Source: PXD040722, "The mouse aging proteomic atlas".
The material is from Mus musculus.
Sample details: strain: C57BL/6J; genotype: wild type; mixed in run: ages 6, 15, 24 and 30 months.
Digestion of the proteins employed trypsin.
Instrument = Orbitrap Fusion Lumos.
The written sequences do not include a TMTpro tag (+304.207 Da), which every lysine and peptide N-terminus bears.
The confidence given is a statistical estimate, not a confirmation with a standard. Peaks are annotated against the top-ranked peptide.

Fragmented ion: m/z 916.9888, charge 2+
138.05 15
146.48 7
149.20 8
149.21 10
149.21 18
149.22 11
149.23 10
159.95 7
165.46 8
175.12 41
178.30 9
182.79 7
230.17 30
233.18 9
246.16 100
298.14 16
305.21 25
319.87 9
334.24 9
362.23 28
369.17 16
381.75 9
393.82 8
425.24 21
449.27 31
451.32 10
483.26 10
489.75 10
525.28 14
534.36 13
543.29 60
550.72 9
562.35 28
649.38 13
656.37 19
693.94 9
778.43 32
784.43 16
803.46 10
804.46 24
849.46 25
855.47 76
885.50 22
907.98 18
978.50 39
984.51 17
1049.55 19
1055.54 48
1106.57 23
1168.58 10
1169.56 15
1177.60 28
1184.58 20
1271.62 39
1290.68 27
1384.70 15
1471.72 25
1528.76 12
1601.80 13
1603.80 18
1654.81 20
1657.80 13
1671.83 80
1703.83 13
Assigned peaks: y1 = 175.12 | y2 = 246.16 | y5 = 543.29 | y6 = 656.37 | y8 = 784.43 | y9 = 855.47 | y10 = 984.51 | y11 = 1055.54 | y12 = 1184.58 | y13 = 1271.62 | y14 = 1384.70 | y15 = 1471.72 | b1 = 362.23 | b2 = 449.27 | b3 = 562.35 | b4 = 649.38 | b5 = 778.43 | b6 = 849.46 | b7 = 978.50 | b8 = 1049.55 | b9 = 1106.57 | b10 = 1177.60 | b11 = 1290.68 | y5-H2O = 525.28 | a1 = 334.24 | a3 = 534.36 | parent-H2O++ = 907.98 | internal PAE = 298.14 | internal PAEA = 369.17 | cleaved tag = 305.21
Sequence: GSLSEAEAGALPAEAR, 99%
Mods: only the fixed ones
Formula: C71[13C]7H130N20[15N]2O28
Backbone bonds with an ion: 13 of 15
From protein: Inositol-trisphosphate 3-kinase C (Itpkc, Q7TS72)
Protein positions: 8-23
Organism: Mus musculus
Measured neutral mass: 1831.963 Da